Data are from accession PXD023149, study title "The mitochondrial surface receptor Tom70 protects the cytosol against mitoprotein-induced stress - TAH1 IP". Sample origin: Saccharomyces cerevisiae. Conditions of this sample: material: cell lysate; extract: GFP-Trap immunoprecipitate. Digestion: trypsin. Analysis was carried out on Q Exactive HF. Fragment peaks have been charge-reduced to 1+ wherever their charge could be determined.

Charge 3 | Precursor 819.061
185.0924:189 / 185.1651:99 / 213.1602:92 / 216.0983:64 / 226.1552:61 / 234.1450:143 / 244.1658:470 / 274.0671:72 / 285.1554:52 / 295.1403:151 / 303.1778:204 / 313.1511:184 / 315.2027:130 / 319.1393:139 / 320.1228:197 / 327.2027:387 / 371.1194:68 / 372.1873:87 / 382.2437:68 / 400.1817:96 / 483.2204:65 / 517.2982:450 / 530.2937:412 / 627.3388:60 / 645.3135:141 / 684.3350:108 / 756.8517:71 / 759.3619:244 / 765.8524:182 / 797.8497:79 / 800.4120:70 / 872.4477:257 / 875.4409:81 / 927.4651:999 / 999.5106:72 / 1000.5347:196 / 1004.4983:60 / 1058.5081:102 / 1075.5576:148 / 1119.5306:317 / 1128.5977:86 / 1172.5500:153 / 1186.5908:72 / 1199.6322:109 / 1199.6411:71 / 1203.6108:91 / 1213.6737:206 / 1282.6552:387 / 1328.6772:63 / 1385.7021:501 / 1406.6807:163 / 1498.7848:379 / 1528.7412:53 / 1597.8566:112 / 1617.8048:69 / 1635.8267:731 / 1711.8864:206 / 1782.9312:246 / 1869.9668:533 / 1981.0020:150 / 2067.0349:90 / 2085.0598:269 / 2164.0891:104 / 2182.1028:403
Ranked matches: {"(+43.01)-DDPSQSANVLGEAQKLNDSQAPK": 0.85}
Explained intensity: 55% | Bonds covered: 19 of 22 | Source protein: Immunoglobulin G-binding protein A (spa, P38507) | Protein positions: 70-92 | Organism: Staphylococcus aureus | Neutral mass: 2454.161 Da
Fragment matches: internal PS at 185.0924; internal VL-CO at 185.1651; internal VL at 213.1602; internal SQ at 216.0983; y2-H2O at 226.1552; y2 at 244.1658; b2 at 274.0671; internal ANV at 285.1554; internal PSQ-H2O at 295.1403; internal PSQ at 313.1511; y3 at 315.2027; internal NVL at 327.2027; b3 at 371.1194; internal SANV at 372.1873; internal PSQS at 400.1817; y5 at 530.2937; y6 at 645.3135; y7 at 759.3619; y8 at 872.4477; y19^2+ at 999.5106; y9 at 1000.5347; y10 at 1128.5977; y11 at 1199.6411; y12 at 1328.6772; y13 at 1385.7021; y14 at 1498.7848; y15 at 1597.8566; y16 at 1711.8864; y17 at 1782.9312; y18 at 1869.9668; y19-NH3 at 1981.0020; y20-H2O at 2067.0349; y20 at 2085.0598; y21-H2O at 2164.0891; y21 at 2182.1028